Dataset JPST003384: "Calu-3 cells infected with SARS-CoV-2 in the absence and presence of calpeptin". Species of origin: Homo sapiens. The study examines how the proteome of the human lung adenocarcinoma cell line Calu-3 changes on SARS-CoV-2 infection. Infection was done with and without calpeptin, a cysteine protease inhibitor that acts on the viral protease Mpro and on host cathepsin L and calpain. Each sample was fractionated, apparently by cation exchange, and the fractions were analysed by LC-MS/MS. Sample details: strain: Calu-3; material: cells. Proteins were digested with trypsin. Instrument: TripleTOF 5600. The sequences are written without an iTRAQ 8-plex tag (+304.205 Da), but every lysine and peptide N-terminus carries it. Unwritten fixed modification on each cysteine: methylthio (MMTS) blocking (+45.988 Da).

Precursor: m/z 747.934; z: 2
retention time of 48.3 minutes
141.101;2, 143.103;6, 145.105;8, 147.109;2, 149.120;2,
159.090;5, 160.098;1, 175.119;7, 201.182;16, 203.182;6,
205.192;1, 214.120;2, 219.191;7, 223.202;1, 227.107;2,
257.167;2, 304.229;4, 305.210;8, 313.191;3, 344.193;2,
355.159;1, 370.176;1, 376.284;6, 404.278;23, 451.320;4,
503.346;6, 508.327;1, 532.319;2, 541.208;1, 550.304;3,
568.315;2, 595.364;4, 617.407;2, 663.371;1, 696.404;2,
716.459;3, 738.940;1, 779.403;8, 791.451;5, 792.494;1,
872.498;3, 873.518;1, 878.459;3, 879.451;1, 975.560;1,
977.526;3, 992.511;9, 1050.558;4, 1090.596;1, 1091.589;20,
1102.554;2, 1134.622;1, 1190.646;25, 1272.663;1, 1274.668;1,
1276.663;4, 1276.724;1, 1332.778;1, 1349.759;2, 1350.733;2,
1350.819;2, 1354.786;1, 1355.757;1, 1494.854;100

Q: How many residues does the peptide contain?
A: Residue count: 11.

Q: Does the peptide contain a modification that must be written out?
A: No, nothing to report.

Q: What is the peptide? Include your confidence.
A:
  VVNVSSIMSVR (99%)

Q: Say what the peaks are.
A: y1 = 175.119, y7 = 779.403, y8 = 878.459, y9 = 992.511, y10 = 1091.589, b1 = 404.278, b2 = 503.346, b4 = 716.459, b8 = 1134.622, y3-NH3 = 344.193, b6-H2O = 872.498, a1 = 376.284, prec-H2O^2+ = 738.940, prec = 1494.854, whole tag = 305.210

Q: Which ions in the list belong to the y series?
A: y1, y7, y8, y9 and y10.

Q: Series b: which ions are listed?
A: b1, b2, b4 and b8.

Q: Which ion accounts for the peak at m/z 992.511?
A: The signal at m/z 992.511 corresponds to y9, namely the last 9 residues (NVSSIMSVR), charge 1+.

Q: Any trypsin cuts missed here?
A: It has none.